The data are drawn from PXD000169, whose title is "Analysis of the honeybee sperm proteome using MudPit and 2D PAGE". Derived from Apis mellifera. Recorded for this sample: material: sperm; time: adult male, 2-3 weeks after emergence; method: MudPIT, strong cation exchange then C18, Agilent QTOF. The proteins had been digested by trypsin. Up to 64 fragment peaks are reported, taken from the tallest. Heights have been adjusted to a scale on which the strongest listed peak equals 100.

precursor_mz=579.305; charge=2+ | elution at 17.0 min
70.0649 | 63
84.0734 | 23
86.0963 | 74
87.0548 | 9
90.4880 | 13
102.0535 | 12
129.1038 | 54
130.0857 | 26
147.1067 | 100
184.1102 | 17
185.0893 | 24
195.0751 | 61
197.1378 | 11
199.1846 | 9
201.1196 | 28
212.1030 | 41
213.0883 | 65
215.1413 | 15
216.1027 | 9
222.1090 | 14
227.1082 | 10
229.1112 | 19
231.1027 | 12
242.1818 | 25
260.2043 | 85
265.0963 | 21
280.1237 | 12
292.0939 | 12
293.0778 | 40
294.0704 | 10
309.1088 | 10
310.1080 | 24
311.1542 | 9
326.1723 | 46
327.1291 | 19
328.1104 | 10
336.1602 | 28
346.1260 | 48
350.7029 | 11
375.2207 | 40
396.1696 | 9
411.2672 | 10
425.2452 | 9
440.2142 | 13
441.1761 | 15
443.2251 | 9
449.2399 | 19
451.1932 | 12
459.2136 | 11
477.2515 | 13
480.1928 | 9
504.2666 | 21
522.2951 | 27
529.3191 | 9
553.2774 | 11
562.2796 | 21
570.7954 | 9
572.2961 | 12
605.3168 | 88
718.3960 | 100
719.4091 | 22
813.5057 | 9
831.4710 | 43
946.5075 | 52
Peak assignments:
y3 +DLK 375.2207
y4 +E 504.2666
y5 +T 605.3168
y6 +L 718.3960
y7 +L 831.4710
y8 +D 946.5075
y9^2 +P 522.2951
b2 +NP 212.1030
b3 +D 327.1291
b4 +L 440.2142
y1-H2O 129.1038
y1-NH3 130.0857
y2-H2O 242.1818
y6-H2O^2 350.7029
b2-NH3 195.0751
b3-NH3 310.1080
a1 87.0548
a2 184.1102
parent-NH3^2 570.7954
int. PD-CO 185.0893
int. PD 213.0883
int. LT 215.1413
int. PDL 326.1723
int. TED-H2O 328.1104
int. TED 346.1260
int. LTED 459.2136
immonium P 70.0649
immonium L/I 86.0963
immonium E 102.0535
y6+i 719.4091
Candidate: NPDLLTEDLK
Chance of being right: 99%
Molecular formula: C50H84N12O19 | Theoretical neutral mass: 1156.5976 Da | Intensity explained: 63% | Bond coverage: 7 of 9 | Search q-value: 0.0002 | Protein: Probable serine/threonine-protein kinase kinX (LOC100577919, A0A7M7L9E8) | Position in protein: 713-722 | Measured neutral mass: 1156.595 Da